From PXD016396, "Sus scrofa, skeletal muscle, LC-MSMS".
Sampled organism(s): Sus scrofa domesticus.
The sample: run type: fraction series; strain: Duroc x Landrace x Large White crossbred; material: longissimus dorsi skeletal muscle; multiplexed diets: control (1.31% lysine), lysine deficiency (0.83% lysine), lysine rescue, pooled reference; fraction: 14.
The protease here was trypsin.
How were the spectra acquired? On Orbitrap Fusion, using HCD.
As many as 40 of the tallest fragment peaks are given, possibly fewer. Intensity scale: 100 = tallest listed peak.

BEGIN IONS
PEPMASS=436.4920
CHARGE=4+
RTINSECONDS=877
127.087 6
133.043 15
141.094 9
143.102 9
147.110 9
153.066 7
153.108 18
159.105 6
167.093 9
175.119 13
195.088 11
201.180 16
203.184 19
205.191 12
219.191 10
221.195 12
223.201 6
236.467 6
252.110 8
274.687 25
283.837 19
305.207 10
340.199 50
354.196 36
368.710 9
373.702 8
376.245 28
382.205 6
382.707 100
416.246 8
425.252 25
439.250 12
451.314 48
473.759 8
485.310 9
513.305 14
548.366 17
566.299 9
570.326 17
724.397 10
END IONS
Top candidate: (itraq8)-AHGHGIC(cam)TGPK(itraq8) 0.75; (itraq8)-AHGHGLC(cam)TGPK(itraq8) 0.25
Measured neutral mass: 1741.939 Da
Interpreted peaks under the best match: imm C(cam) at 133.043; internal HG-CO at 167.093; internal HG at 195.088; b4+++ at 236.467; internal GHG at 252.110; y2++ at 274.687; b4++ at 354.196; b5-H2O++ at 373.702; b1 at 376.245; b5++ at 382.707; b6++ at 439.250; y1 at 451.314; a2 at 485.310; b2 at 513.305; y2 at 548.366; b3 at 570.326